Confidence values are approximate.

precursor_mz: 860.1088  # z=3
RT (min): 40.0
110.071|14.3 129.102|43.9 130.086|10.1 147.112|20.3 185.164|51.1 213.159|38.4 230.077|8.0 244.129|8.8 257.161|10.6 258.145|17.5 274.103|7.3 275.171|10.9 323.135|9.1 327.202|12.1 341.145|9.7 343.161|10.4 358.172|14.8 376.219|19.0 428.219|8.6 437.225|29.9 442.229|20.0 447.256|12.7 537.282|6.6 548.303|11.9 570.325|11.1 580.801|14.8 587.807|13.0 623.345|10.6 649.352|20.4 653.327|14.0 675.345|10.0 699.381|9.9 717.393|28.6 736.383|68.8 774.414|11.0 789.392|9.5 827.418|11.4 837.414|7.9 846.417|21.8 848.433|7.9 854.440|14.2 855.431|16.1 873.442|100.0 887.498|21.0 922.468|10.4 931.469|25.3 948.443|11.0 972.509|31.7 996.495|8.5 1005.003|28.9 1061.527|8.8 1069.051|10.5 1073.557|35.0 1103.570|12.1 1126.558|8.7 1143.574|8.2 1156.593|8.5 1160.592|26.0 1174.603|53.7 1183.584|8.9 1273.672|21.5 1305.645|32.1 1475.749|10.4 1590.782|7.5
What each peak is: y8 (873.44), y7 (736.38), y11 (1174.60), a2 (185.16), y1-H2O (129.10), b2 (213.16), y10 (1073.56), y12 (1305.65), y9 (972.51), y8^2 (437.23), y19^2 (1005.00), b6 (717.39), b11 (1160.59), y18^2 (931.47), y16^2 (846.42), b12 (1273.67), b8 (887.50), y6 (649.35), y1 (147.11), b4 (442.23), y3 (376.22), y2-NH3 (258.15), y8-H2O (855.43), internal NDK (358.17), b11^2 (580.80), imm(H) (110.07), parent-NH3^3 (854.44), y12^2 (653.33), y11^2 (587.81), y4 (447.26), b3 (327.20), b10 (1103.57), y5 (548.30), b5 (570.33), b7 (774.41), y2 (275.17), y2-H2O (257.16), y20^2 (1069.05), y18-H2O^2 (922.47), y14 (1475.75), internal LND (343.16), y1-NH3 (130.09), b6-H2O (699.38), y22^3 (789.39), y22^2 (1183.58), internal DK (244.13), y21^2 (1126.56), y8-H2O^2 (428.22), y19-NH3^2 (996.50), y11-H2O (1156.59), b11-NH3 (1143.57), internal ND (230.08), y16-H2O^2 (837.41), y15 (1590.78), internal TDG (274.10), y10^2 (537.28)
First choice: VLNDKFGITDGLMTTVHSTTATQK
Assignment confidence: confident
Chemical formula: C111H184N30O38S
Monoisotopic mass: 2577.3109 Da
Error: -2.4 ppm
Share of listed intensity explained: 93%
Observed mass: 2577.305 Da
Residues the ladder does not order: V1-L2

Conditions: The sample under study is from Prevotella intermedia ATCC 25611 = DSM 20706. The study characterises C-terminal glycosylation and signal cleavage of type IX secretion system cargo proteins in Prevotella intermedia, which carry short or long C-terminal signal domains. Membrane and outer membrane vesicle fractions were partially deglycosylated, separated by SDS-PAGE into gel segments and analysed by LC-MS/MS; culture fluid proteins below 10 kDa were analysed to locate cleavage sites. Anaerobic culture 24 h; membrane, vesicle and culture fluid fractions; partial TFMS deglycosylation; SDS-PAGE into 12 gel segments, in-gel trypsin digestion; nanoLC-MS/MS on Orbitrap Fusion Lumos with FAIMS (-25/-45 V), HCD and targeted CID. Recorded for this sample: strain: ATCC 25611; medium: brain-heart infusion and tryptic soy broth with hemin, vitamin K and cysteine; time: 24 h growth. Protease used: trypsin. These are HCD spectra acquired on Orbitrap Fusion Lumos.